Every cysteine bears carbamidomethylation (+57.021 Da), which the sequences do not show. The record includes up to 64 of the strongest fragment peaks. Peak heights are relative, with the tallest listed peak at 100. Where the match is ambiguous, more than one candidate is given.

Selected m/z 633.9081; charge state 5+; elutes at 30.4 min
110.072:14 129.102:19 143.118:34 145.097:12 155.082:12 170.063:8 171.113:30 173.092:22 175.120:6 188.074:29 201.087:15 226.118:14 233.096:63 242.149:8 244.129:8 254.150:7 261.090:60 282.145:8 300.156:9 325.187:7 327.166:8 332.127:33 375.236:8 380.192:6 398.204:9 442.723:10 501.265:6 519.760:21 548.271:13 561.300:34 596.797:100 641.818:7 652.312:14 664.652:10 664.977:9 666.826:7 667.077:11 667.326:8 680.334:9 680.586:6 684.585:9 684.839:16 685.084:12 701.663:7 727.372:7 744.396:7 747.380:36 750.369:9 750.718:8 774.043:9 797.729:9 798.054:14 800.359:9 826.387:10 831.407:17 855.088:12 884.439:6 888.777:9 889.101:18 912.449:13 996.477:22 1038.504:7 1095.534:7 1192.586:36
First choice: MEAVATATAAKEPDKGCIEPGPGHWGELSR (99%)
Mods: only the fixed ones; Molecular formula: C135H213N39O45S2; Monoisotopic mass: 3164.5019 Da; Mass error: +0.7 ppm; Share of listed intensity explained: 73%
Peak annotations: immonium H = 110.072, internal-AV-CO = 143.118, internal-AT-CO = 145.097, internal-PG = 155.082, internal-AV = 171.113, internal-AT = 173.092, y1 = 175.120, internal-EA = 201.087, a2 = 233.096, internal-AVA = 242.149, y4-NH3^2 = 244.129, b2 = 261.090, internal-EAV-H2O = 282.145, internal-EAV = 300.156, b3 = 332.127, y3 = 375.236, y11^3 = 398.204, y7^2 = 442.723, y9^2 = 519.760, y10^2 = 548.271, y5 = 561.300, y11^2 = 596.797, y12-H2O^2 = 652.312, y18^3 = 664.652, y6 = 747.380, y20^3 = 750.369, y21^3 = 774.043, y22^3 = 797.729, y15^2 = 826.387, y23^3 = 831.407, y24^3 = 855.088, y7 = 884.439, y26^3 = 912.449, y18^2 = 996.477, y9 = 1038.504, y10 = 1095.534, y11 = 1192.586

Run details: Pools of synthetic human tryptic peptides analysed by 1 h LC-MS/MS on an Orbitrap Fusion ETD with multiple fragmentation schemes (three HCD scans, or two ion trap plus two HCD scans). Recorded for this sample: run type: standard. The spectra were recorded with HCD fragmentation. These are synthetic peptides, not a digest.